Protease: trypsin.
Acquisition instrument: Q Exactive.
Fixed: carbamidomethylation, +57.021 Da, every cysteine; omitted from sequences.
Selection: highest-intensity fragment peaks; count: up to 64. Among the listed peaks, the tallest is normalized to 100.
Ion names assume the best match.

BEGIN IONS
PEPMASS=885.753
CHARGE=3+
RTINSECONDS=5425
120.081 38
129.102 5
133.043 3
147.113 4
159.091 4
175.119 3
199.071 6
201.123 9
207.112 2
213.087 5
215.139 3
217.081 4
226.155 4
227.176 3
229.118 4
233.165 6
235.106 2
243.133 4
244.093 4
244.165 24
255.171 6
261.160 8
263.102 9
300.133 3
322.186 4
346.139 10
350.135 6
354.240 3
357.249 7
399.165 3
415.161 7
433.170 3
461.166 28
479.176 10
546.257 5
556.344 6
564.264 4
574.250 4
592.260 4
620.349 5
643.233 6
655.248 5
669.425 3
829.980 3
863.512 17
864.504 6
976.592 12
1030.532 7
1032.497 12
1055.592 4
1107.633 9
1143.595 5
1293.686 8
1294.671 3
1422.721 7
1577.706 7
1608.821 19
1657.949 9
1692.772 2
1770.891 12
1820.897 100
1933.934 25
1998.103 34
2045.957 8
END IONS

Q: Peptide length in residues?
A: 23 amino acid residues.

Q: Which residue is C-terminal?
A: The residue is lysine (K).

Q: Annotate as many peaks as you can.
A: [(147.113, "y_1+"), (244.165, "y_2+"), (357.249, "y_3+"), (556.344, "y_5+"), (669.425, "y_6+"), (863.512, "y_8+"), (976.592, "y_9+"), (1107.633, "y_10+"), (1293.686, "y_12+"), (1608.821, "y_14+"), (1820.897, "y_16+"), (1032.497, "y_18++"), (217.081, "b_2+"), (479.176, "b_4+"), (592.260, "b_5+"), (129.102, "y_1-H2O+"), (226.155, "y_2-H2O+"), (2045.957, "y_18-H2O+"), (199.071, "b_2-H2O+"), (346.139, "b_3-H2O+"), (461.166, "b_4-H2O+"), (574.250, "b_5-H2O+"), (564.264, "a_5+"), (201.123, "int(DI-CO)"), (207.112, "int(SF-CO)"), (213.087, "int(PD)"), (215.139, "int(IE-CO)"), (229.118, "int(DI)"), (235.106, "int(SF)"), (243.133, "int(IE)"), (244.093, "int(EN)"), (263.102, "int(FD)"), (322.186, "int(HIA)"), (350.135, "int(SFD)"), (399.165, "int(PDW)"), (643.233, "int(PDWED)"), (120.081, "F immonium"), (159.091, "W immonium")]

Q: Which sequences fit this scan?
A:
* ESFDIENPDWEDAMLGHIAQLPK	very strong

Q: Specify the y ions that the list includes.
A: y1, y2, y3, y5, y6, y8, y9, y10, y12, y14, y16 and y18.